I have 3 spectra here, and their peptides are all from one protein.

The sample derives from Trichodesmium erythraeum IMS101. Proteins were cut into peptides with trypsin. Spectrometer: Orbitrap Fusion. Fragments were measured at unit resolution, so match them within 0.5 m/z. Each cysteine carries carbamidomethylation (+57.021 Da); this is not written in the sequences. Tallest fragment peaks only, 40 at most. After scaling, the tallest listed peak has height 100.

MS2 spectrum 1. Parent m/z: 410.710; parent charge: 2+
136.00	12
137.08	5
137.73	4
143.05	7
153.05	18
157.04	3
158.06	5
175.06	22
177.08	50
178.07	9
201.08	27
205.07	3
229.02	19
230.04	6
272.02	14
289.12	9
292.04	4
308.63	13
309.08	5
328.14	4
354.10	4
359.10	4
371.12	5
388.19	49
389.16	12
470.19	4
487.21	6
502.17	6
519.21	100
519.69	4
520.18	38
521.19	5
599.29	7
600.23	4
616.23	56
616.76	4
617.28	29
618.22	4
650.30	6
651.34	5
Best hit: GFPMVNR (prob. 99%)
Fragment ions: y1-H2O at 157.04, y1-NH3 at 158.06, y1 at 175.06, a2 at 177.08, b2 at 205.07, y2-NH3 at 272.02, y2 at 289.12, y5 2+ at 308.63, y3-NH3 at 371.12, y3 at 388.19, y3 isotope at 389.16, y4-NH3 at 502.17, y4 at 519.21, y5-NH3 at 599.29, y5 at 616.23

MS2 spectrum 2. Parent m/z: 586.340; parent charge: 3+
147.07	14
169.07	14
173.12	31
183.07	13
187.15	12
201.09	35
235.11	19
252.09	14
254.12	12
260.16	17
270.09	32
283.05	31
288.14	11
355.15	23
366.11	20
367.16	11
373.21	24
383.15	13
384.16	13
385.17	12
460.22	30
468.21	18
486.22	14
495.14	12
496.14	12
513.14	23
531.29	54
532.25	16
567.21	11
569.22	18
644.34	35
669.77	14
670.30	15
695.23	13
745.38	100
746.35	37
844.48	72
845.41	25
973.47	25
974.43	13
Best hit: LSSLPANTEVTLASLIK (prob. 99%)
Fragment ions: y1 at 147.07, a2 at 173.12, b2-H2O at 183.07, y3 2+ at 187.15, b2 at 201.09, y2 at 260.16, b3-H2O at 270.09, b3 at 288.14, y3-H2O at 355.15, y3 at 373.21, b4-H2O at 383.15, y4 at 460.22, y5 at 531.29, y5 isotope at 532.25, b6 at 569.22, y6 at 644.34, y13-H2O 2+ at 669.77, y7 at 745.38, y7 isotope at 746.35, y8 at 844.48, y8 isotope at 845.41, y9 at 973.47, y9 isotope at 974.43

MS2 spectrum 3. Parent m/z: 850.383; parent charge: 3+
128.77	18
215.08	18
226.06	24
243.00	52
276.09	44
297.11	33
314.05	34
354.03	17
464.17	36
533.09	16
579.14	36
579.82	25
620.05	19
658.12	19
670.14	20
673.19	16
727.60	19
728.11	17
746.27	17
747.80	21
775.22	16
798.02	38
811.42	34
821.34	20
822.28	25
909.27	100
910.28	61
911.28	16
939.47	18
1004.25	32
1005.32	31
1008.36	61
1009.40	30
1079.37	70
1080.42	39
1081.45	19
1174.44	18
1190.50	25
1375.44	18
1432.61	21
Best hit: IEAAGGSCEEIGPAQAVSNEDSTKE (prob. 99%)
Fragment ions: a2 at 215.08, b2 at 243.00, y2 at 276.09, b3 at 314.05, y4 at 464.17, y5 at 579.14, b8-H2O at 728.11, b8 at 746.27, b17 2+ at 821.34, y7 at 822.28, y8 at 909.27, y8 isotope at 910.28, b10 at 1004.25, y9 at 1008.36, y9 isotope at 1009.40, y10 at 1079.37, y10 isotope at 1080.42, b12 at 1174.44, y11-NH3 at 1190.50, y13 at 1375.44, y14 at 1432.61

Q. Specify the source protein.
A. Large ribosomal subunit protein uL15 (rplO, Q110C4).

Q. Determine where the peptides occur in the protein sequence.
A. GFPMVNR (66-72), LSSLPANTEVTLASLIK (83-99), IEAAGGSCEEIGPAQAVSNEDSTKE (137-161).

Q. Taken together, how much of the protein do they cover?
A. 49 out of 161 residues (30%).